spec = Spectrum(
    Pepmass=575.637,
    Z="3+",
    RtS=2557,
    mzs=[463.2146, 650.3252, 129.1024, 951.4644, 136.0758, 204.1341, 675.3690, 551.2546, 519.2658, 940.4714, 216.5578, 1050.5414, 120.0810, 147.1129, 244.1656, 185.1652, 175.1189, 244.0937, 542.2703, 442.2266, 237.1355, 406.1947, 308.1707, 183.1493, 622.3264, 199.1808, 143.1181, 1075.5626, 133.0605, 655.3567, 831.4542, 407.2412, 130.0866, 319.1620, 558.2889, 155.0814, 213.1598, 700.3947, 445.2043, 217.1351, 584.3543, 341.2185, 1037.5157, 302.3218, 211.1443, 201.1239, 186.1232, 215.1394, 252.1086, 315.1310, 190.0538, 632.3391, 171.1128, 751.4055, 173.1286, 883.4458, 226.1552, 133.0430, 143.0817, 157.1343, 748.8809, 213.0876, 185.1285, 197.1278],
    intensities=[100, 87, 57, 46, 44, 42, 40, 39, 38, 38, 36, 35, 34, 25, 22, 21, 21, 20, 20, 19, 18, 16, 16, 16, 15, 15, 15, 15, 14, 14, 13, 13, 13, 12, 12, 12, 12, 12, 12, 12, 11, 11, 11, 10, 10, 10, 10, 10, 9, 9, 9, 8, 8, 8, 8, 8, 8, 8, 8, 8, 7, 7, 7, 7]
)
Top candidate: DQAVHVPFGVVLGSDGK
How sure: very strong
Could also be: none in contention
Molecular formula: C77H121N21O24 | Monoisotopic mass: 1723.8893 Da | Explained intensity: 60% | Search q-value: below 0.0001 | Observed mass: 1723.889 Da | Residues the ladder does not order: D1-Q2, V4-H5, P7-F8, V11-L12
Matched peaks: y5 = 463.2146, b6 = 650.3252, y1-H2O = 129.1024, b9 = 951.4644, y2 = 204.1341, y7 = 675.3690, b5 = 551.2546, b10 = 1050.5414, immonium F = 120.0810, y1 = 147.1129, int VL-CO = 185.1652, b2 = 244.0937, int VH = 237.1355, y4 = 406.1947, int AVH = 308.1707, a6 = 622.3264, int AV-CO = 143.1181, y11 = 1075.5626, y9 = 831.4542, int AVHV = 407.2412, y1-NH3 = 130.0866, y3 = 319.1620, y6-H2O = 558.2889, int VL = 213.1598, y5-H2O = 445.2043, y2-H2O = 186.1232, b3 = 315.1310, int AV = 171.1128, int VP = 197.1278

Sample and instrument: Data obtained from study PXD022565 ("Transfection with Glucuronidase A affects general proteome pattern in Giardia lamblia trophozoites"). Species sampled: Giardia duodenalis assemblage B. Recorded for this sample: strain: WBC6; material: trophozoites; genotype: wild type (untransfected); medium: modified TYI-S-33. The proteins underwent trypsin digestion. The measurements used Q Exactive HF as the mass spectrometer and HCD for fragmentation.